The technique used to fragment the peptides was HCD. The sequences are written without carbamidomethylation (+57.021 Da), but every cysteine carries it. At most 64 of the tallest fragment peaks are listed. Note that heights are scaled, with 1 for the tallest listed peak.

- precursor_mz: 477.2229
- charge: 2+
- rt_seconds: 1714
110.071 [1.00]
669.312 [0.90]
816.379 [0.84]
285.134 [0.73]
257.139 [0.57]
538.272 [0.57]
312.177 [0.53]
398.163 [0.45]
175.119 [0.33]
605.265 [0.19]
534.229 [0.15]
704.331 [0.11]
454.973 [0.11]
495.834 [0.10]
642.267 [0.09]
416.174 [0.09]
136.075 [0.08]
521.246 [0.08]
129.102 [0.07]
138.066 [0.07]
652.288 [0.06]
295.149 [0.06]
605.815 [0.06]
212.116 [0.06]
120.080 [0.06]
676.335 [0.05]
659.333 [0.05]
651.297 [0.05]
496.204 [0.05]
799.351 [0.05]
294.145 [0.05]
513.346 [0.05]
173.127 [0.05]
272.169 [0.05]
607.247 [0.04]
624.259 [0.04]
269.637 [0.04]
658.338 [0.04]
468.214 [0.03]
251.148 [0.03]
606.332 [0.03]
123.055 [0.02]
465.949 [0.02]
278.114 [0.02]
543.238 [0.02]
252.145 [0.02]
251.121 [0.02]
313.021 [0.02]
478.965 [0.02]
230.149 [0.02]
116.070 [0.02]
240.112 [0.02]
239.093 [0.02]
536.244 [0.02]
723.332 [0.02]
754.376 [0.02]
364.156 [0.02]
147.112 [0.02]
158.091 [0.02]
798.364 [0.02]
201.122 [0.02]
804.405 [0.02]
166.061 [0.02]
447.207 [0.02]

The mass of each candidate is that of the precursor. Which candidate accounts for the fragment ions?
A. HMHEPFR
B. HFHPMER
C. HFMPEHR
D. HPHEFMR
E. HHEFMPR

Chosen: C (HFMPEHR). The number of matched b and y ions is 2 for A, 4 for B, 9 for C, 2 for D and 3 for E.

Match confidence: 98%
Fragment matches: 110.071 = imm H | 669.312 = y(5)+ | 816.379 = y(6)+ | 285.134 = b(2)+ | 257.139 = a(2)+ | 538.272 = y(4)+ | 312.177 = y(2)+ | 398.163 = b(3)-H2O+ | 175.119 = y(1)+ | 642.267 = b(5)+ | 416.174 = b(3)+ | 521.246 = y(4)-NH3+ | 652.288 = y(5)-NH3+ | 295.149 = y(2)-NH3+ | 120.080 = imm F | 651.297 = y(5)-H2O+ | 799.351 = y(6)-NH3+ | 624.259 = b(5)-H2O+ | 269.637 = y(4)++ | 468.214 = p-H2O++ | 158.091 = y(1)-NH3+ | 798.364 = y(6)-H2O+